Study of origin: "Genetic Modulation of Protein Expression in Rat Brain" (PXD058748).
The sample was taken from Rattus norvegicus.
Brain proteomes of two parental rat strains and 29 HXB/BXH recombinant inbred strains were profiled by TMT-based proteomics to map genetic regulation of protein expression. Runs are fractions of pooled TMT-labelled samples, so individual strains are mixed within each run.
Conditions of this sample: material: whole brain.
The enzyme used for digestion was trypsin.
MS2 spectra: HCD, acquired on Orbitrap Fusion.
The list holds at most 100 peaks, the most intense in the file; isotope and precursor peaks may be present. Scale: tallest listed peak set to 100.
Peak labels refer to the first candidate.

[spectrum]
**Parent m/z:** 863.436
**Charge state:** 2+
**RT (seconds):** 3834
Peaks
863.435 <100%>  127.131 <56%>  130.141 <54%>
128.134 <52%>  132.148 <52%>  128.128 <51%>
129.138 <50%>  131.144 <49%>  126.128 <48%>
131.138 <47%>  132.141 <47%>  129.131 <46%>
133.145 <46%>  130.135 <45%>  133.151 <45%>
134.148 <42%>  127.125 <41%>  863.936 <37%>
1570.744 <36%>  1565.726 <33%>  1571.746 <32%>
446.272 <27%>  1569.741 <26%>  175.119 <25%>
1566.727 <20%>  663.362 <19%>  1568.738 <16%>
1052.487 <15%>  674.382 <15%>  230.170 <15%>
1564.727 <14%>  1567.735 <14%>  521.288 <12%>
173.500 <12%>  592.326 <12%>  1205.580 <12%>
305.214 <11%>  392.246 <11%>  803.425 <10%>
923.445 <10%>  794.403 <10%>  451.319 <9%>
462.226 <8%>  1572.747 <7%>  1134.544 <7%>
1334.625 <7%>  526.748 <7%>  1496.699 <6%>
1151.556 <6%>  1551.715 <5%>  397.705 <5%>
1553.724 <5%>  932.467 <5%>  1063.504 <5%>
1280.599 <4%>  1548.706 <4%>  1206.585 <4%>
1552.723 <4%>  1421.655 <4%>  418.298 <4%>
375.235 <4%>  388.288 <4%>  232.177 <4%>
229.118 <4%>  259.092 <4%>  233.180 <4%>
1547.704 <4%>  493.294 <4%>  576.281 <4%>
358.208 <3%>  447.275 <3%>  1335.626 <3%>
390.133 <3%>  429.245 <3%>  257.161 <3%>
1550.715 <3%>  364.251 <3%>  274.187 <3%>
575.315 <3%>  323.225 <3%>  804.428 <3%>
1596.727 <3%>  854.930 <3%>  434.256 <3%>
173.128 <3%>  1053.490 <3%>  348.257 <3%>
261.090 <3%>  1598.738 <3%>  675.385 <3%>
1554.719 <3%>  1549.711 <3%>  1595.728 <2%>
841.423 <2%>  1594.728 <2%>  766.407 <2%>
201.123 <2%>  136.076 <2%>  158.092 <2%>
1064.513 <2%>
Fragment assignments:
175.119: y1
274.187: y2
375.235: y3
446.272: y4
575.315: y5
674.382: y6
803.425: y7
932.467: y8
1063.504: y9
1134.544: y10
1205.580: y11
1334.625: y12
392.246: b1
521.288: b2
592.326: b3
663.362: b4
794.403: b5
923.445: b6
1052.487: b7
1151.556: b8
1280.599: b9
158.092: y1-NH3
257.161: y2-NH3
358.208: y3-NH3
429.245: y4-NH3
364.251: a1
493.294: a2
766.407: a5
854.930: parent-NH3^2
863.435: parent^2
173.128: internal-TV-CO
201.123: internal-TV
229.118: internal-EV
259.092: internal-EE
261.090: internal-ME
390.133: internal-MEE
305.214: whole tag
126.128: reporter
127.125: reporter
127.131: reporter
128.128: reporter
128.134: reporter
129.131: reporter
129.138: reporter
130.135: reporter
130.141: reporter
131.138: reporter
131.144: reporter
132.141: reporter
132.148: reporter
133.145: reporter
133.151: reporter
134.148: reporter
447.275: y4 M+1
675.385: y6 M+1
804.428: y7 M+1
863.936: parent^2 M+1
1053.490: b7 M+1
1064.513: y9 M+1
1206.585: y11 M+1
1335.626: y12 M+1
Possible identities:
* (+304.21)-SEAAMEEVEATVR (0.99)
Molecular formula: C65[13C]7H121N17[15N]2O27S; Monoisotopic mass: 1724.8576 Da; Share of listed intensity explained: 78%; From protein: HscB mitochondrial iron-sulfur cluster co-chaperone (Hscb, A0A8I6A2K9); Organism: Rattus norvegicus; Neutral mass: 1724.857 Da